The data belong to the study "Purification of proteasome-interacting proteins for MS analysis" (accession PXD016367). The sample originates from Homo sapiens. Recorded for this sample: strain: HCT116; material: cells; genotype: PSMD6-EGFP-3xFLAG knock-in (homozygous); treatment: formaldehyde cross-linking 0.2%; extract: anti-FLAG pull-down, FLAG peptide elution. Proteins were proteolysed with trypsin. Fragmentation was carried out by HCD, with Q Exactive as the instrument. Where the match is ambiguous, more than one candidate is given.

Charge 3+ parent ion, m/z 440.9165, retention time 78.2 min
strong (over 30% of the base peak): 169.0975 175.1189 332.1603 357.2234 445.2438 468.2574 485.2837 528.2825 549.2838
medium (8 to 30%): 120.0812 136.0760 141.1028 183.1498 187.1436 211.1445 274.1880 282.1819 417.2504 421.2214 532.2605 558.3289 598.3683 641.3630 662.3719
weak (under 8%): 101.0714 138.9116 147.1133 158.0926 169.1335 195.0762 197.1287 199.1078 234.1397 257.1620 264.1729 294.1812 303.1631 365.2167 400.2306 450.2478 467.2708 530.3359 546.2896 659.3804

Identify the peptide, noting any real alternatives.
{"LPAYLTIQM[Oxidation]VR": "99%"}

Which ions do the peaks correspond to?
y4-CH4SO 485.2837; y4 549.2838; PAY internal 332.1603; PA internal 169.0975; y1 175.1189; b4 445.2438; y3-CH4SO 357.2234; y4-NH3 532.2605; a4 417.2504; y3 421.2214; y5-CH4SO 598.3683; imm(Y) 136.0760; b3 282.1819; y2 274.1880; b2 211.1445; PA-CO internal 141.1028; b6-H2O 641.3630; y5 662.3719; a2 183.1498; b5 558.3289; a5 530.3359; b6 659.3804; imm(Q) 101.0714; y2-NH3 257.1620; PAYLT internal 546.2896; b3-H2O 264.1729; y1-NH3 158.0926